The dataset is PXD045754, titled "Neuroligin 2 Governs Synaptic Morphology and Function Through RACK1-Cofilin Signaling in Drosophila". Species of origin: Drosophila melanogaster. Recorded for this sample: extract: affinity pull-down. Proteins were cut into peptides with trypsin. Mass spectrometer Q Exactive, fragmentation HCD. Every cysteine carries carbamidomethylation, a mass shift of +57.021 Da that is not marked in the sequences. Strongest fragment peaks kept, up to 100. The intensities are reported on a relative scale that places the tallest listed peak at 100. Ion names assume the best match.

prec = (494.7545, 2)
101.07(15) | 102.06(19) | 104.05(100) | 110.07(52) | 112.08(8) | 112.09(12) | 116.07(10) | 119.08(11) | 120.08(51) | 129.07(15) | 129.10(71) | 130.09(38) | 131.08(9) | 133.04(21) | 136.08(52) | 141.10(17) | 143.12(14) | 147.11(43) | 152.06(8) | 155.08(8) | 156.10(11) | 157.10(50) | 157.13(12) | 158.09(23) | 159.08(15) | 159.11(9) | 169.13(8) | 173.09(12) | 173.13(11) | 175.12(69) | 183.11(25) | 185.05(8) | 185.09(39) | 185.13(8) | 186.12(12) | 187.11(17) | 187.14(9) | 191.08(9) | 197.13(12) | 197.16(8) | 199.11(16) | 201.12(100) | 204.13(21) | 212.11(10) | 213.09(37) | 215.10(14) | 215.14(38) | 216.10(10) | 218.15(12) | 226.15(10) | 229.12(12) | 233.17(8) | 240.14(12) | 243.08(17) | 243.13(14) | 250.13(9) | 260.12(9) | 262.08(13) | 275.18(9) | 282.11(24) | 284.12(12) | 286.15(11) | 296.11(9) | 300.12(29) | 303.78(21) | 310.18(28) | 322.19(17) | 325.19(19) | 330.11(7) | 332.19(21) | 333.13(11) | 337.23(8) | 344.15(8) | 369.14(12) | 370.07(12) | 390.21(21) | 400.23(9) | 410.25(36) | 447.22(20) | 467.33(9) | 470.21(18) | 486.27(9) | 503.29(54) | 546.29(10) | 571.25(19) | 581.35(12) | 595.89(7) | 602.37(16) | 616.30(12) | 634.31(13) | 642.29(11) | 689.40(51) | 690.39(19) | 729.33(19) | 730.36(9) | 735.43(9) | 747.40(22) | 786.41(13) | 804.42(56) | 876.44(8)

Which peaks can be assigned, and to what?
  101.07 immonium Q
  112.09 immonium R-NH3
  157.10 a2
  158.09 y1-NH3
  175.12 y1
  185.09 b2
  282.11 b3-H2O
  286.15 y2-NH3
  300.12 b3
  369.14 b4-H2O
  390.21 y3
  503.29 y4
  602.37 y5
  689.40 y6
  786.41 y7-H2O
  804.42 y7

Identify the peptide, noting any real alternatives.
SPDSVLSQR - 99%

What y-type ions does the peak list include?
y1, y3, y4, y5, y6 and y7.

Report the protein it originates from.
nicotinamidase (Naam, Q9VDU7), residues 342 to 350.